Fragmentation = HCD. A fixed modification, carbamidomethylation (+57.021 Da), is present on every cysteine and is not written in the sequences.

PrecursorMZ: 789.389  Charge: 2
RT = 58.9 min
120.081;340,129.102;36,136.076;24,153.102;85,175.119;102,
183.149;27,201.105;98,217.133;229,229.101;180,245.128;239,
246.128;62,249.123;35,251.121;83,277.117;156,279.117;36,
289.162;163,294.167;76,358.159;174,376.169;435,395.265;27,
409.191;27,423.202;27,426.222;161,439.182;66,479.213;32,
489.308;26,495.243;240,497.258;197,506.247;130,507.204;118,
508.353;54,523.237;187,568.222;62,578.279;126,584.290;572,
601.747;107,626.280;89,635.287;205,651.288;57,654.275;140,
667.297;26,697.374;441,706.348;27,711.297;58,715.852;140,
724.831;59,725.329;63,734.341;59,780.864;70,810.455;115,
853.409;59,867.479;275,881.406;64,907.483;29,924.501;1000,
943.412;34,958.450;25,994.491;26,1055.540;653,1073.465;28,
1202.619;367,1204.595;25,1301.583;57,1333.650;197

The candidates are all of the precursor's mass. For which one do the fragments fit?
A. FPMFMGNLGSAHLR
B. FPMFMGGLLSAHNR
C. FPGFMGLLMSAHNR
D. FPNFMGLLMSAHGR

B, peptide FPMFMGGLLSAHNR. Matches (b and y ions) = 12 for A, 20 for B, 9 for C and 5 for D.

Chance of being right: 99%
Ions assigned: {"924.501": "y9", "1055.540": "y10", "584.290": "y5", "697.374": "y6", "376.169": "b3", "1202.619": "y11", "120.081": "immonium F", "867.479": "y8", "495.243": "a4", "245.128": "b2", "217.133": "a2", "1333.650": "y12", "497.258": "y4", "523.237": "b4", "229.101": "internal PM", "358.159": "b3-H2O", "289.162": "y2", "426.222": "y3", "715.852": "y13 2+", "654.275": "b5", "810.455": "y7", "175.119": "y1", "201.105": "internal PM-CO", "626.280": "a5", "251.121": "internal MF-CO", "881.406": "b8", "853.409": "a8", "711.297": "b6", "279.117": "internal MF", "409.191": "y3-NH3", "994.491": "b9"}